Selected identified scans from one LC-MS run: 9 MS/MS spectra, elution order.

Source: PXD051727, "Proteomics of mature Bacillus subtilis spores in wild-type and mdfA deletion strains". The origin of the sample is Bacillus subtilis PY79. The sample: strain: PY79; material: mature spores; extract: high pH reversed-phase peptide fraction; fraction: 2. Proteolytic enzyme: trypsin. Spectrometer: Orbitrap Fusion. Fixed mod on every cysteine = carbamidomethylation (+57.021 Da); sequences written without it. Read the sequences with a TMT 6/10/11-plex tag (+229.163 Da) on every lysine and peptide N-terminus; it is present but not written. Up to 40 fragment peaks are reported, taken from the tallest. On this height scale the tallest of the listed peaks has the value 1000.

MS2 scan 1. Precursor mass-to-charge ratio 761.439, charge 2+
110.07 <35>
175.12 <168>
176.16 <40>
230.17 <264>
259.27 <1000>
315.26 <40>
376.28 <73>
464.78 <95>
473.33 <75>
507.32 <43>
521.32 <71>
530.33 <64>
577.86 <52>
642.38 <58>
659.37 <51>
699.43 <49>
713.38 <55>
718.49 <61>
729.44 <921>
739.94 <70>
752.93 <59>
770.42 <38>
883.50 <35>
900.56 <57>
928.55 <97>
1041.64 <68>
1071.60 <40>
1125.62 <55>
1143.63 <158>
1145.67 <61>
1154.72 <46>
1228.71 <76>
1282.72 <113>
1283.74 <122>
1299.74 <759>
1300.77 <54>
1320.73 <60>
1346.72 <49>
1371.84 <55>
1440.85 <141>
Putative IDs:
1) M[+15.9949]KEEIIER, probability 0.90
PTMs: oxidation on M1
Calculated mass: 1520.8638 Da
Backbone bonds with an ion: 4 of 7
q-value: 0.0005
From protein: Peptidase T (pepT, P55179)
Organism: Bacillus subtilis
Observed mass: 1520.863 Da
Residues the ladder does not order: K2-E3, I5-E7
Explained peaks:
prec-CH4SO(2+): 729.44
intact tag: 230.17
y1: 175.12
b4-CH4SO: 928.55
b5-CH4SO: 1041.64
y4: 530.33
y7: 1145.67
prec-NH3(2+): 752.93
y5: 659.37
b6-CH4SO: 1154.72

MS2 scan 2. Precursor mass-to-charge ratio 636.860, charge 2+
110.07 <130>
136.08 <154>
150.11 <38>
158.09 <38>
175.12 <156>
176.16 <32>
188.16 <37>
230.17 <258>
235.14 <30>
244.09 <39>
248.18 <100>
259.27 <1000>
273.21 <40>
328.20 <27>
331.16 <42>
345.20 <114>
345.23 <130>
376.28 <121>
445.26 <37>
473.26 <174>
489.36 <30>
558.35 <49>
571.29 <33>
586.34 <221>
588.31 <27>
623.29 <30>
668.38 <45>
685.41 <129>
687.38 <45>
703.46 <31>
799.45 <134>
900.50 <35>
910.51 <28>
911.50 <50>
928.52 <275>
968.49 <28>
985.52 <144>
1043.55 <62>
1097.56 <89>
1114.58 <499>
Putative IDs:
1) DQLVNEGIR, probability 0.99
PTMs: only the fixed ones
Calculated mass: 1271.7037 Da
Backbone bonds with an ion: 8 of 8
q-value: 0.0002
From protein: Translation initiation factor IF-3 (infC, P55872)
Organism: Bacillus subtilis
Observed mass: 1271.705 Da
Residues the ladder does not order: none
Explained peaks:
y8: 928.52
intact tag: 230.17
b3: 586.34
b2: 473.26
y1: 175.12
b7: 985.52
b5: 799.45
y3: 345.23
b4: 685.41
b1: 345.20
y8-NH3: 911.50
a3: 558.35
y6: 687.38
b4-NH3: 668.38
int. NE: 244.09
y1-NH3: 158.09
a2: 445.26
y5-NH3: 571.29
y8-H2O: 910.51
b7-NH3: 968.49
y3-NH3: 328.20
y5: 588.31

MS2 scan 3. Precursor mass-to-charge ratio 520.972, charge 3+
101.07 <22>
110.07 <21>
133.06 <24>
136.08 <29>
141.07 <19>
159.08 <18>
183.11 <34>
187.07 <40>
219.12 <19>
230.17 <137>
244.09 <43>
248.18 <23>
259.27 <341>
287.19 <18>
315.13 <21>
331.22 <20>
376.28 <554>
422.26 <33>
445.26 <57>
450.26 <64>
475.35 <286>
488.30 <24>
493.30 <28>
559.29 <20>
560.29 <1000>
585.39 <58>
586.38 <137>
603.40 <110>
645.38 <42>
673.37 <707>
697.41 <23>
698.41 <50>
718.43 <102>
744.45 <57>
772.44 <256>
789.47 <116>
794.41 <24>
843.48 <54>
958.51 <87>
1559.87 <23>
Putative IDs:
1) TNDLVADQVK, probability 0.99
PTMs: only the fixed ones
Calculated mass: 1559.8925 Da
Backbone bonds with an ion: 9 of 9
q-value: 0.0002
From protein: Triosephosphate isomerase (tpiA, P27876)
Organism: Bacillus subtilis
Observed mass: 1559.894 Da
Residues the ladder does not order: none
Explained peaks:
b3: 560.29
b4: 673.37
y1: 376.28
y2: 475.35
b5: 772.44
y3-NH3: 586.38
intact tag: 230.17
y5: 789.47
y3: 603.40
y4: 718.43
b7: 958.51
y3-H2O: 585.39
b2: 445.26
a5: 744.45
b6: 843.48
int. DQ: 244.09
a4: 645.38
int. AD: 187.07
immonium Q: 101.07
int. ADQ: 315.13
b1: 331.22
int. AD-CO: 159.08

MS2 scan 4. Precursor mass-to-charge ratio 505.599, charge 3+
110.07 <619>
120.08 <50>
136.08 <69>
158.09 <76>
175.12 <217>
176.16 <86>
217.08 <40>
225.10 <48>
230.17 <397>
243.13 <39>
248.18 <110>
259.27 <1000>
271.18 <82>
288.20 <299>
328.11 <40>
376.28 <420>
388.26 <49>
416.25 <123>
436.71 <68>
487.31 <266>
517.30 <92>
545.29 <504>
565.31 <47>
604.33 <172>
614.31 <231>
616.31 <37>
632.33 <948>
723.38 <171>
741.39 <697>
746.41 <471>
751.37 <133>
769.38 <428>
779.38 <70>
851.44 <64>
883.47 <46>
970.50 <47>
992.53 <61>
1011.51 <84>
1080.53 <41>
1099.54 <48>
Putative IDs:
1) WESHIESELR, probability 0.99
PTMs: only the fixed ones
Calculated mass: 1513.7728 Da
Backbone bonds with an ion: 7 of 9
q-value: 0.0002
From protein: Protein EcsB (ecsB, P55340)
Organism: Bacillus subtilis
Observed mass: 1513.775 Da
Residues the ladder does not order: I5-E6, S7-E8
Explained peaks:
b3: 632.33
a4: 741.39
immonium H: 110.07
b2: 545.29
y6: 746.41
b4: 769.38
intact tag: 230.17
y2: 288.20
b3-H2O: 614.31
y1: 175.12
a3: 604.33
b4-H2O: 751.37
b1: 416.25
a2: 517.30
b6: 1011.51
y2-NH3: 271.18
y1-NH3: 158.09
a1: 388.26
y9: 1099.54
int. SH: 225.10
y8: 970.50
y7: 883.47
b7-H2O: 1080.53
int. ES: 217.08
int. IE: 243.13

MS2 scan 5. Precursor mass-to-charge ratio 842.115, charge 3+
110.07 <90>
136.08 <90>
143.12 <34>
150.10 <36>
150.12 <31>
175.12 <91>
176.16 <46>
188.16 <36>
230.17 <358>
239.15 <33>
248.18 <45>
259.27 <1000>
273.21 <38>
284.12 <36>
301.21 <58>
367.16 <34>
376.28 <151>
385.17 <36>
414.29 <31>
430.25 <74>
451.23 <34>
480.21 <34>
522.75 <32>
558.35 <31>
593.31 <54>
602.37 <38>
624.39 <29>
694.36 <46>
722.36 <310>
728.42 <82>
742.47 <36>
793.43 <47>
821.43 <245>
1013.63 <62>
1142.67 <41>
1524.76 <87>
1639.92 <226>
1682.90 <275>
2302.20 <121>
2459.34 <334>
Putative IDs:
1) AEYEVPGETIEGEM[+15.9949]VLKR, probability 0.90
PTMs: oxidation on M14
Calculated mass: 2523.3296 Da
Backbone bonds with an ion: 6 of 17
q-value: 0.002
From protein: DNA helicase IV (helD, O32215)
Organism: Bacillus subtilis
Observed mass: 2523.323 Da
Residues the ladder does not order: P6-K17
Explained peaks:
intact tag: 230.17
b4: 722.36
b5: 821.43
y13-CH4SO: 1639.92
y1: 175.12
immonium Y: 136.08
b2: 430.25
y7-CH4SO: 1013.63
b1: 301.21
b3: 593.31
a5: 793.43
a4: 694.36
y8-CH4SO: 1142.67
a1: 273.21
int. PGE: 284.12
int. PGET: 385.17

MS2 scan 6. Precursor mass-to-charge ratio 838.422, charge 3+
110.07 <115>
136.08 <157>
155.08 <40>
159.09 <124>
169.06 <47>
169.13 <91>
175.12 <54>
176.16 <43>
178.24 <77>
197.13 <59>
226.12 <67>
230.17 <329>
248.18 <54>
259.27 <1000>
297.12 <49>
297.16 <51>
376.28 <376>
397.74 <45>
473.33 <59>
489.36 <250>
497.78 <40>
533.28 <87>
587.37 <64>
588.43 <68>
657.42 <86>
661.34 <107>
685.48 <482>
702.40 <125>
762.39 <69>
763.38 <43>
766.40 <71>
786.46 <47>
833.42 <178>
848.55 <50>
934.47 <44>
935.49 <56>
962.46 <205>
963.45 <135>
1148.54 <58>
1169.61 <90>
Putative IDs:
1) TSNETAEWEDGNTYPVIK picked at isotope +1, probability 0.90
PTMs: only the fixed ones
Calculated mass: 2511.2535 Da
Backbone bonds with an ion: 10 of 17
Observed mass: 2512.244 Da (M+1 peak)
Residues the ladder does not order: T1-E4, E9-T13
Explained peaks:
y4: 685.48
y1: 376.28
intact tag: 230.17
y2: 489.36
b7: 962.46
b6: 833.42
immonium Y: 136.08
immonium W: 159.09
b4: 661.34
int. PV-CO: 169.13
b5: 762.39
y3: 588.43
int. PV: 197.13
b8: 1148.54
y5: 848.55
a7: 934.47

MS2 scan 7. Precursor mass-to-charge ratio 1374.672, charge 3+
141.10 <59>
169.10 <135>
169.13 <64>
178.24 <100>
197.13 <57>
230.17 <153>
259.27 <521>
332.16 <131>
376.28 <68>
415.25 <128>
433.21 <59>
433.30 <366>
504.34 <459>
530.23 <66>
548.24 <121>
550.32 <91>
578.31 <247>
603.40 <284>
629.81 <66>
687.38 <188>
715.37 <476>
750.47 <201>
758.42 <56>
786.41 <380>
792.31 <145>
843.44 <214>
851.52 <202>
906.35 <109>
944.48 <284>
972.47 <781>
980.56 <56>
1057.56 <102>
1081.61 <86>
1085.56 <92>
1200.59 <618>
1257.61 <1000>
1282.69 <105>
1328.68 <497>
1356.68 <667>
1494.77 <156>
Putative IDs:
1) GQYHAGEIDGVPVPAYTDEDNVAPDSNTETFVAGK, probability 0.99
PTMs: only the fixed ones
Calculated mass: 4120.9907 Da
Backbone bonds with an ion: 20 of 34
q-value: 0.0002
From protein: Glucose-6-phosphate 1-dehydrogenase (zwf, P54547)
Organism: Bacillus subtilis
Observed mass: 4120.994 Da
Residues the ladder does not order: G1-Q2, P12-A23, P24-D25, S26-N27
Explained peaks:
b10: 1257.61
b7: 972.47
b11: 1356.68
b9: 1200.59
a11: 1328.68
b4: 715.37
y3: 504.34
b5: 786.41
y2: 433.30
a7: 944.48
y4: 603.40
b3: 578.31
b6: 843.44
y6: 851.52
y5: 750.47
a4: 687.38
y12: 1494.77
intact tag: 230.17
int. PA: 169.10
int. PAY: 332.16
b2: 415.25
int. PAYTD: 548.24
y10: 1282.69
a8: 1057.56
b8: 1085.56
a3: 550.32
y8: 1081.61
y1: 376.28
int. VP-CO: 169.13
int. PAYT: 433.21
int. PA-CO: 141.10
int. VP: 197.13
a5: 758.42
y7: 980.56

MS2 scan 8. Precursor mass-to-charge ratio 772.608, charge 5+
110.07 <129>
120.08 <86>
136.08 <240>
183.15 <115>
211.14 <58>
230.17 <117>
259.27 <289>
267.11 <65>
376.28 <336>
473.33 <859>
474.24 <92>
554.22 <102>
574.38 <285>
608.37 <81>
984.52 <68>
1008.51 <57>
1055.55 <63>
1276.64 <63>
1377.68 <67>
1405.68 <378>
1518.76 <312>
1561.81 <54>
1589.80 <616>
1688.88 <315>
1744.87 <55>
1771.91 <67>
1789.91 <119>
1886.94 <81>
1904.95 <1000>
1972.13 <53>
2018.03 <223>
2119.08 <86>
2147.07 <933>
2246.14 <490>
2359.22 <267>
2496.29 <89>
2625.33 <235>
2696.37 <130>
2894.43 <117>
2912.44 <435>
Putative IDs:
1) EDERSPLGYELAVTDIEVIHEATDYPITPK, probability 0.99
PTMs: only the fixed ones
Calculated mass: 3857.9981 Da
Backbone bonds with an ion: 19 of 29
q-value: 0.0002
From protein: Asparagine--tRNA ligase (asnS, P39772)
Organism: Bacillus subtilis
Observed mass: 3858.004 Da
Residues the ladder does not order: E1-D2, E3-Y9, T23-D24, Y25-I27
Explained peaks:
b15: 1904.95
b17: 2147.07
y2: 473.33
b12: 1589.80
b18: 2246.14
b24: 2912.44
b10: 1405.68
y1: 376.28
b13: 1688.88
b11: 1518.76
y3: 574.38
b19: 2359.22
immonium Y: 136.08
b21: 2625.33
b16: 2018.03
b22: 2696.37
immonium H: 110.07
b14: 1789.91
b24-H2O: 2894.43
intact tag: 230.17
int. PL-CO: 183.15
b2: 474.24
b20: 2496.29
a17: 2119.08
b15-H2O: 1886.94
b14-H2O: 1771.91
a10: 1377.68
int. HE: 267.11
b9: 1276.64
int. PL: 211.14
a12: 1561.81

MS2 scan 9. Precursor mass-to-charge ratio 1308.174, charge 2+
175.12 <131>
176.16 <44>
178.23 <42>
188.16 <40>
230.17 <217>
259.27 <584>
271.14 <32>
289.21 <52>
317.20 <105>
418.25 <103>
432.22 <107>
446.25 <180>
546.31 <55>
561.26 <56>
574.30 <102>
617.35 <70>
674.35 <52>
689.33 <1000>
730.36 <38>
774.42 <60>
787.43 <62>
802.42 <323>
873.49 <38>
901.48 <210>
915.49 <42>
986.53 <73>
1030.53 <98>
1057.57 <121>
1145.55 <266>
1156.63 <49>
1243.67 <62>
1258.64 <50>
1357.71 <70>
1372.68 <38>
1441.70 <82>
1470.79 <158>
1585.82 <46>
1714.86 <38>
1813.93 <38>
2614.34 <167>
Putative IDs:
1) SEQDIVEDLNSVAAQLIEQER, probability 0.99
PTMs: only the fixed ones
Calculated mass: 2614.3289 Da
Backbone bonds with an ion: 19 of 20
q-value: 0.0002
From protein: Protein-arginine kinase (mcsB, P37570)
Organism: Bacillus subtilis
Observed mass: 2614.333 Da
Residues the ladder does not order: Q19-E20
Explained peaks:
b4: 689.33
b5: 802.42
b8: 1145.55
intact tag: 230.17
b6: 901.48
b2: 446.25
y13: 1470.79
y1: 175.12
y9: 1057.57
y3: 432.22
b1: 317.20
a2: 418.25
b3: 574.30
b7: 1030.53
b11-H2O: 1441.70
y8: 986.53
y12: 1357.71
y6: 787.43
y11: 1243.67
a5: 774.42
y4: 561.26
a3: 546.31
a1: 289.21
y5: 674.35
b9: 1258.64
y10: 1156.63
y14: 1585.82
y7: 915.49
b10: 1372.68
a6: 873.49
y15: 1714.86
y16: 1813.93
int. AAQ: 271.14